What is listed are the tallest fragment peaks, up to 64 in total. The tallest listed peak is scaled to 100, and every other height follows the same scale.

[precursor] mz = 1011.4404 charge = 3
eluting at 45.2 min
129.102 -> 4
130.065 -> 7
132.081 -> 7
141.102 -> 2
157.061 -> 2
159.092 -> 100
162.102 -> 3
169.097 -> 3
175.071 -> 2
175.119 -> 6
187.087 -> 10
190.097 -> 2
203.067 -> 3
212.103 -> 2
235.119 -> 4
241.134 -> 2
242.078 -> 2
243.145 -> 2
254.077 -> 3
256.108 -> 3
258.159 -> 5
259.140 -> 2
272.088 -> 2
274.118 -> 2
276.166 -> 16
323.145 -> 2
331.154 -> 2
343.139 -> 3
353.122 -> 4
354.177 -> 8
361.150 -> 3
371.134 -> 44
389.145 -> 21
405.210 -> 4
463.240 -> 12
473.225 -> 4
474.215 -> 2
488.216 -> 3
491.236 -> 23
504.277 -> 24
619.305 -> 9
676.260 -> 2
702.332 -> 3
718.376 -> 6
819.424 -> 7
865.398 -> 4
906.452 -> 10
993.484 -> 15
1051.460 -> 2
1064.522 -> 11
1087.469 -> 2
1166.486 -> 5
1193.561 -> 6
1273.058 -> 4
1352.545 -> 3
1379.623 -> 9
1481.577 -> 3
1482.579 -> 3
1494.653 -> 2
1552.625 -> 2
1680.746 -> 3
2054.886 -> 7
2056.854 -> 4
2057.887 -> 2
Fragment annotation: int. PA-CO 141.10, immonium W 159.09, int. PA 169.10, a2 175.07, y1 175.12, b2 203.07, int. PN 212.10, int. HP 235.12, int. SW-H2O 256.11, y2-H2O 258.16, y2-NH3 259.14, int. SW 274.12, y2 276.17, int. GQH 323.15, int. PAGQ 354.18, a3 361.15, b3-H2O 371.13, b3 389.15, y3 405.21, b4 488.22, int. PAGQH 491.24, y4 504.28, y5 619.31, int. PNYGED 676.26, y6 718.38, y7 819.42, y8 906.45, y9 993.48, y10 1064.52, y20-H2O^2 1087.47, y11 1193.56, y24^2 1273.06, y13 1379.62, y14 1494.65, y19 2054.89
Peptide call: DSWVPAGQHPNYGEDGEEASSTVDVETR (prob. 99%)
PTMs: none; Calculated monoisotopic mass: 3031.3068 Da; Explained intensity: 78%; Bond coverage: 17 of 27; From protein: Sphingolipid long chain base-responsive protein PIL1 (ALT_0710, A0AAN4T750); Location: 306-333; Residues whose order the peaks leave open: D1-S2, P5-H9, P10-E14, G16-E17

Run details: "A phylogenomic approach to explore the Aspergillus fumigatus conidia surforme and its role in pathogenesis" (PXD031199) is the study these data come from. Experimental condition: material: conidial surface peptides (trypsin shaving); medium: potato dextrose agar. The enzyme used for digestion was trypsin. Measurements were performed with Q Exactive HF as the instrument.